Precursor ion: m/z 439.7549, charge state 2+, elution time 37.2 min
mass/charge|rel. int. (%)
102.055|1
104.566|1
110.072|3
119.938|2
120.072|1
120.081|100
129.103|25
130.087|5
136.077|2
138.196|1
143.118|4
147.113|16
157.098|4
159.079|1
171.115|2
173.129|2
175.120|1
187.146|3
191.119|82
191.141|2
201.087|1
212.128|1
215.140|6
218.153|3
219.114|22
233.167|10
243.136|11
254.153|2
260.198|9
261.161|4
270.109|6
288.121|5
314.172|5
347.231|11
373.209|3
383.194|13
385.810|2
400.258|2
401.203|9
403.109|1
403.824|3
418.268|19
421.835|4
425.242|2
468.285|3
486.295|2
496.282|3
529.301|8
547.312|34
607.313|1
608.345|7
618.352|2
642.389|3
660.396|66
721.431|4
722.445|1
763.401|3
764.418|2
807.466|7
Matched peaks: 147.113: y1+ +K | 260.198: y2+ +I | 347.231: y3+ +S | 418.268: y4+ +A | 547.312: y5+ +E | 660.396: y6+ +L | 807.466: y7+ +F | 219.114: b2+ +AF | 129.103: y1-H2O+ | 130.087: y1-NH3+ | 400.258: y4-H2O+ | 529.301: y5-H2O+ | 642.389: y6-H2O+ | 191.119: a2+ | 159.079: AS internal | 201.087: EA internal | 215.140: LE-CO internal | 233.167: FL-CO internal | 243.136: LE internal | 261.161: FL internal | 270.109: EAS-H2O internal | 288.121: EAS internal | 314.172: LEA internal | 401.203: LEAS internal | 102.055: imm E | 120.081: imm F
Possible peptides:
- AFLEASIK (99%)
Elemental formula: C41H67N9O12
Theoretical neutral mass: 877.4909 Da
Precursor mass error: +4.9 ppm
Share of listed intensity explained: 83%
Cleavages seen: 7 of 7
Protein match: Mitochondrial 2-methylisocitrate lyase ICL2 (ICL2, Q12031)
Measured neutral mass: 877.495 Da
Residues the ladder does not order: none

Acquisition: The sample was taken from Saccharomyces cerevisiae. The enzyme used for digestion was trypsin. These are HCD spectra.